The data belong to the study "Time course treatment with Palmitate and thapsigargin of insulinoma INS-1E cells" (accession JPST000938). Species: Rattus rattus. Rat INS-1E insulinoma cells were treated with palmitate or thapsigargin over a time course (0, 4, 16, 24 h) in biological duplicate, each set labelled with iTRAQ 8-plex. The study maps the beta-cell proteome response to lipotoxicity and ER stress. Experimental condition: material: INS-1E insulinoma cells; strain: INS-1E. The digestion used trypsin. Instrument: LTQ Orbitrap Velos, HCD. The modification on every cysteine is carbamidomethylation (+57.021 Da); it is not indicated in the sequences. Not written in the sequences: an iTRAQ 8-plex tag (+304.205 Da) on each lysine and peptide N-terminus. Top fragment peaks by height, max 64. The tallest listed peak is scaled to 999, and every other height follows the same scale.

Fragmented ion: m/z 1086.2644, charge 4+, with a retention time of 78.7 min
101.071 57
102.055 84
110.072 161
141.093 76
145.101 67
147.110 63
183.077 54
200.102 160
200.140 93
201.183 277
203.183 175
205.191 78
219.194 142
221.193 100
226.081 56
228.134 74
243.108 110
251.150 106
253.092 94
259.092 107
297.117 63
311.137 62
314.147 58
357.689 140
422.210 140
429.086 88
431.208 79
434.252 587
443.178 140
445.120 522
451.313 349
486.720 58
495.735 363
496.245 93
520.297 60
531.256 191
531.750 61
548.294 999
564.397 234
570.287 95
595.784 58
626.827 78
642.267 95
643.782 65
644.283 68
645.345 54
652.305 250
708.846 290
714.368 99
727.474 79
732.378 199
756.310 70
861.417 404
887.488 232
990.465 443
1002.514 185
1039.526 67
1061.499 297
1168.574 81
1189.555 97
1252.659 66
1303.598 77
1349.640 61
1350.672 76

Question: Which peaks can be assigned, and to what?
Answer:
548.294: b2
434.252: b1
990.465: b6
861.417: b5
451.313: y1
1061.499: b7
564.397: y2
887.488: y4
732.378: b4
1002.514: y5
110.072: H immonium
200.102: internal AQ
443.178: internal PSEE
243.108: internal QN
259.092: internal EE
251.150: internal LH
714.368: b4-H2O
1189.555: b8
642.267: internal PSEEAQ
570.287: y6^2
253.092: internal HD
200.140: internal NL-CO
102.055: E immonium
626.827: y7^2
1303.598: b9
228.134: internal NL
1252.659: y7
1349.640: y19^2
520.297: a2
314.147: internal AQN
101.071: Q immonium
645.345: b3

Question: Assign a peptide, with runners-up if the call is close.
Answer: ENPSEEAQNLVEFTDEEGYGRYLDLHDCYLK
Match probability: 90%

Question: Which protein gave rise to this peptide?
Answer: Splicing factor 3a, subunit 3 (Sf3a3, Q4KLI7, Rattus norvegicus), residues 118 to 148; it is shared, with other genes numbering 1.

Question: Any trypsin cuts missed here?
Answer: 1, on the C-terminal side of R21.